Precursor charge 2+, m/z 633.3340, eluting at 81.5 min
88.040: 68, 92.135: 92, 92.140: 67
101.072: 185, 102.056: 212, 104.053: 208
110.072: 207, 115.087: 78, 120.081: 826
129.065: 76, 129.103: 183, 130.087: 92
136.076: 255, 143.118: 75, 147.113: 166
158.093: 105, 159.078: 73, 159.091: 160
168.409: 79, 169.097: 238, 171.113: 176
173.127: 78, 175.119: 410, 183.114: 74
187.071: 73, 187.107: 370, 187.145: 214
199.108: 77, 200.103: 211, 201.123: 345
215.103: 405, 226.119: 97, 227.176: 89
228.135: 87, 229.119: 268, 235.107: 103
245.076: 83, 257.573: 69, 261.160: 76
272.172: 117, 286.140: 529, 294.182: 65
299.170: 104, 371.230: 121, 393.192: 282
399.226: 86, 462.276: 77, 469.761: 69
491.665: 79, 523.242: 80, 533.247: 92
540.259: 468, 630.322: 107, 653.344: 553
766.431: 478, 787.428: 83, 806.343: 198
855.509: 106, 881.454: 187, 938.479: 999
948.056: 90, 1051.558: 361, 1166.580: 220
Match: VDIGDILFSMR [99%]
Modified residues: none; Elemental formula: C56H92N14O17S; Calculated mass: 1264.6486 Da; Error: +3.9 ppm; Explained intensity: 63%; Cleavages seen: 9 of 10; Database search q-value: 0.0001
Explained peaks:
y1 175.119
y3 393.192
y4 540.259
y5 653.344
y6 766.431
y7 881.454
y8 938.479
y9 1051.558
y10 1166.580
b2 215.103
y1-NH3 158.093
y4-NH3 523.242
a2 187.107
int IG-CO 143.118
int IG 171.113
int DI-CO 201.123
int IL 227.176
int DI 229.119
int FS 235.107
int LF 261.160
int DIG 286.140
int IGDI 399.226
imm D 88.040
imm M 104.053
imm F 120.081

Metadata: Enzymatic digestion was performed using trypsin. Tandem mass spectra were obtained by HCD.